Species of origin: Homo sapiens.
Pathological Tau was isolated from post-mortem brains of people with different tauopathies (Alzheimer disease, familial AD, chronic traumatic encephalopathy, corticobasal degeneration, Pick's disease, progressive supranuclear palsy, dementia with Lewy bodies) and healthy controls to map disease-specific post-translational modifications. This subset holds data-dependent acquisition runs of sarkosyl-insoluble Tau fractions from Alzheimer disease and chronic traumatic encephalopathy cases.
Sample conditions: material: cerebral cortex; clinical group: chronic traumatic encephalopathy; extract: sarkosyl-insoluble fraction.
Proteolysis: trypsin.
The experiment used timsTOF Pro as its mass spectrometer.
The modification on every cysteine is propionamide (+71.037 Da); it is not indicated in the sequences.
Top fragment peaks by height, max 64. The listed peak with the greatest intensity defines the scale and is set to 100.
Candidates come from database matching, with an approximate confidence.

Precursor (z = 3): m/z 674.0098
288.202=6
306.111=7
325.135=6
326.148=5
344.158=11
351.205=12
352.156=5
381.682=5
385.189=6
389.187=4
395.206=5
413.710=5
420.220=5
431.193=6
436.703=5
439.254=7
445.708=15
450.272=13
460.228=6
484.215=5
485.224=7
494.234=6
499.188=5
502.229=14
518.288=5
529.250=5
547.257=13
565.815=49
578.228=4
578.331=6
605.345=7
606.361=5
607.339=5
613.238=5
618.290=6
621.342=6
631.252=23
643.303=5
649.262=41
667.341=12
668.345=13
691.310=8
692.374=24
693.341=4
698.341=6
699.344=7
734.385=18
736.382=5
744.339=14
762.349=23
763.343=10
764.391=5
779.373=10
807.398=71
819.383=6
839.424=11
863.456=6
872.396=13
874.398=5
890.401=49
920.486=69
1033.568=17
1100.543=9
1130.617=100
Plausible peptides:
  AGGSASAM[+15.9949]LQPLLDNQVGFK - confident
Elemental formula: C87H142N24O29S | Monoisotopic mass: 2019.0095 Da | Precursor error: -1.0 ppm | Explained intensity: 70% | Bond coverage: 13 of 19 | Source protein: Proteasome subunit beta type-1 (PSMB1, P20618) | Protein positions: 165-184 | Precursor neutral mass: 2019.008 Da | Residues the ladder does not order: A1-A5, G18-K20
Ion assignments:
288.202=6 n/a
306.111=7 int SAM[+15.9949]
325.135=6 n/a
326.148=5 b5-H2O
344.158=11 b5
351.205=12 y3
352.156=5 n/a
381.682=5 n/a
385.189=6 n/a
389.187=4 int M[+15.9949]LQ
395.206=5 n/a
413.710=5 n/a
420.220=5 n/a
431.193=6 b6
436.703=5 n/a
439.254=7 int PLLD
445.708=15 n/a
450.272=13 y4
460.228=6 n/a
484.215=5 b7-H2O
485.224=7 n/a
494.234=6 n/a
499.188=5 n/a
502.229=14 b7
518.288=5 n/a
529.250=5 n/a
547.257=13 n/a
565.815=49 y10++
578.228=4 n/a
578.331=6 y5
605.345=7 n/a
606.361=5 n/a
607.339=5 n/a
613.238=5 n/a
618.290=6 n/a
621.342=6 n/a
631.252=23 b8-H2O
643.303=5 n/a
649.262=41 b8
667.341=12 n/a
668.345=13 parent-NH3+++
691.310=8 n/a
692.374=24 y6
693.341=4 n/a
698.341=6 n/a
699.344=7 n/a
734.385=18 n/a
736.382=5 n/a
744.339=14 b9-H2O
762.349=23 b9
763.343=10 n/a
764.391=5 n/a
779.373=10 n/a
807.398=71 y7
819.383=6 n/a
839.424=11 n/a
863.456=6 n/a
872.396=13 b10-H2O
874.398=5 n/a
890.401=49 b10
920.486=69 y8
1033.568=17 y9
1100.543=9 b12
1130.617=100 y10